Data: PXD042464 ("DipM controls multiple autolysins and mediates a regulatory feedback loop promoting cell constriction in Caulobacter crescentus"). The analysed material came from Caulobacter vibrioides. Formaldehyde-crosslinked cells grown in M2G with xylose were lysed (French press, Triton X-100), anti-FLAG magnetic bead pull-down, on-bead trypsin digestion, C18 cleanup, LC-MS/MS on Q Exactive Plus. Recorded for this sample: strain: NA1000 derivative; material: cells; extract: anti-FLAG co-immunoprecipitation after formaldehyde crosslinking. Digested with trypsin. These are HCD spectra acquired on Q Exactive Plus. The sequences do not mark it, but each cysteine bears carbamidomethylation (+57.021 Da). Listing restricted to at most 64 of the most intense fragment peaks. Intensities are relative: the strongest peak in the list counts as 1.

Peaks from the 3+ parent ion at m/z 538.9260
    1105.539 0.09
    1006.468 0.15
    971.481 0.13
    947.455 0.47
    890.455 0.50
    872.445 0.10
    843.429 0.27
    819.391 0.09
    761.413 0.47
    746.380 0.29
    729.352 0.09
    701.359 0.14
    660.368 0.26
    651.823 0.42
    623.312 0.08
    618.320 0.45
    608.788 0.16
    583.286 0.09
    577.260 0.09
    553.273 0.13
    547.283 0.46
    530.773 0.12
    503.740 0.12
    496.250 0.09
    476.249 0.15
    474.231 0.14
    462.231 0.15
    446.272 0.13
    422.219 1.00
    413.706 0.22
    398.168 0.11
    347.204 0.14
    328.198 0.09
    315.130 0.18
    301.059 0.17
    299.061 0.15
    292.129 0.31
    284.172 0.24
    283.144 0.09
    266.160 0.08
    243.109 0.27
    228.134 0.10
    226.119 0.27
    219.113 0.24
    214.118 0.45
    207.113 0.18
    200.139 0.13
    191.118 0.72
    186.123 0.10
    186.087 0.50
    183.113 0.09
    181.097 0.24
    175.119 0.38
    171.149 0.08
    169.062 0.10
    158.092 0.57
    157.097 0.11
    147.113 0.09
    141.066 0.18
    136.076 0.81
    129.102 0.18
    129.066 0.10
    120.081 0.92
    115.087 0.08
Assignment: AFYQVGAASHSPDHK
Reliability: 99%
Elemental formula: C72H103N21O22
Error: -1.5 ppm
Intensity explained: 28%
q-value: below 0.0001
Source protein: Protease II PtrB (ptrB, A0A0H3C724)
Organism: Caulobacter vibrioides
Precursor neutral mass: 1613.756 Da
Order taken from the database: A1-F2, Y3-Q4, G6-H10
Assigned peaks: 120.081: immonium F, 129.102: y1-H2O, 136.076: immonium Y, 147.113: y1, 191.118: a2, 219.113: b2, 228.134: internal VGA, 266.160: y2-H2O, 283.144: y5-H2O(2+), 284.172: y2, 496.250: y4, 503.740: y10(2+), 553.273: y11(2+), 583.286: y5, 608.788: b12(2+), 1006.468: y10, 1105.539: y11
Further peaks fit a co-eluting peptide: NAETLAETAR [z=2] - 175.119: y1, 186.087: b2, 315.130: b3, 347.204: y3, 476.249: y4, 547.283: y5, 660.368: y6, 761.413: y7, 890.455: y8